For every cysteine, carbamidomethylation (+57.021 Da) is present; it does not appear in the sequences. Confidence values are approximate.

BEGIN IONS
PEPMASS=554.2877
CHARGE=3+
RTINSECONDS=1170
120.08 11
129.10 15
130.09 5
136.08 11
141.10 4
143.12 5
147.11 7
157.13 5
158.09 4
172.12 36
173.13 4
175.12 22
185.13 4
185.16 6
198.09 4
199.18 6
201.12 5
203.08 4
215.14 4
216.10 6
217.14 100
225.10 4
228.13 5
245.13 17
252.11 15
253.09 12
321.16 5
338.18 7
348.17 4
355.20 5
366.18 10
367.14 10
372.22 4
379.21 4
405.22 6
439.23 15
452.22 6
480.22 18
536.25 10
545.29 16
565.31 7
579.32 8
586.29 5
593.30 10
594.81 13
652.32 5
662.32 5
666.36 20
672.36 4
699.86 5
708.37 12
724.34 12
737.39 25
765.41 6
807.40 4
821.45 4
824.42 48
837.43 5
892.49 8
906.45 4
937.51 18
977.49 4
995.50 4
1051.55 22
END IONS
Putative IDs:
  MIIN[+0.9840]HNISALNTYR, 99%
Monoisotopic mass: 1659.8403 Da
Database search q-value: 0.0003
From protein: Flagellin (fla, L7VMT1)
Position in protein: 1-14
Neutral mass: 1659.841 Da
Explained peaks: 136.08 = Imm-Y | 157.13 = AL-CO internal | 158.09 = y(1)-NH3 | 173.13 = IS-CO internal | 175.12 = y(1) | 185.13 = AL internal | 198.09 = NT-H2O internal | 201.12 = IS internal | 216.10 = NT internal | 217.14 = a(2) | 225.10 = N[+0.9840]H-CO internal | 228.13 = NI internal | 245.13 = b(2) | 252.11 = HN internal | 253.09 = N[+0.9840]H internal | 321.16 = y(2)-NH3 | 338.18 = y(2) | 366.18 = IN[+0.9840]H internal | 367.14 = N[+0.9840]HN internal | 439.23 = y(3) | 452.22 = HNIS internal | 480.22 = IN[+0.9840]HN internal | 536.25 = y(4)-NH3 | 586.29 = y(10)-NH3++ | 594.81 = y(10)++ | 652.32 = y(11)++ | 666.36 = y(5) | 699.86 = y(12)-H2O++ | 724.34 = b(6) | 737.39 = y(6) | 765.41 = y(13)++ | 807.40 = y(7)-NH3 | 824.42 = y(7) | 837.43 = b(7) | 906.45 = b(8)-H2O | 937.51 = y(8) | 977.49 = b(9)-H2O | 995.50 = b(9) | 1051.55 = y(9)

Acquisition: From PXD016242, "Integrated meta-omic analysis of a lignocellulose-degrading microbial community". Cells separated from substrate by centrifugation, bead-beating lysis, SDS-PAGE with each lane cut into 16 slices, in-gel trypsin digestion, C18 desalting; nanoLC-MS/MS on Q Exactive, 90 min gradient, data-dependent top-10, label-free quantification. Sample details: organism: SEM1b microbial consortium (Ruminiclostridium thermocellum, Coprothermobacter proteolyticus, Methanothermobacter thermautotrophicus and others); material: cells from culture; medium: spruce cellulose medium; time: 18 h. The peptides result from digestion with trypsin. Spectra were recorded on Q Exactive using HCD fragmentation.